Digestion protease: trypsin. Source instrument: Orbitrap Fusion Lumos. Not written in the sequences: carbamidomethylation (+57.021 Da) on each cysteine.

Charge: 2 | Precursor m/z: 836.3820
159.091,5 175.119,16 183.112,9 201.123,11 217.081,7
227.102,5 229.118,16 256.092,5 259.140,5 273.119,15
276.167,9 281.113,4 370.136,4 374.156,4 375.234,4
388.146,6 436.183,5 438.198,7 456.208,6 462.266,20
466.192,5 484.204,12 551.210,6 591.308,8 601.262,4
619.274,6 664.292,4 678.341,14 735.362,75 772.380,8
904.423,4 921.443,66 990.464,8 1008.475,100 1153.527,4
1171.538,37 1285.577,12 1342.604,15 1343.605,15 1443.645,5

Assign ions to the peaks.
159.091 (imm. W) | 175.119 (y1) | 201.123 (a2) | 217.081 (int(DT)) | 229.118 (b2) | 259.140 (y2-NH3) | 273.119 (int(TGN)) | 276.167 (y2) | 375.234 (y3) | 388.146 (int(DTGN)) | 436.183 (int(TGNY)) | 462.266 (y4) | 484.204 (b5-NH3) | 591.308 (y5) | 664.292 (b6) | 678.341 (y6) | 735.362 (y7) | 904.423 (y8-NH3) | 921.443 (y8) | 990.464 (y9-H2O) | 1008.475 (y9) | 1153.527 (y10-H2O) | 1171.538 (y10) | 1285.577 (y11) | 1342.604 (y12) | 1343.605 (y12 isotope) | 1443.645 (y13)

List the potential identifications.
  LDTGNYSWGSESVTR (99%)

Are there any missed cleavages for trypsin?
The peptide contains none.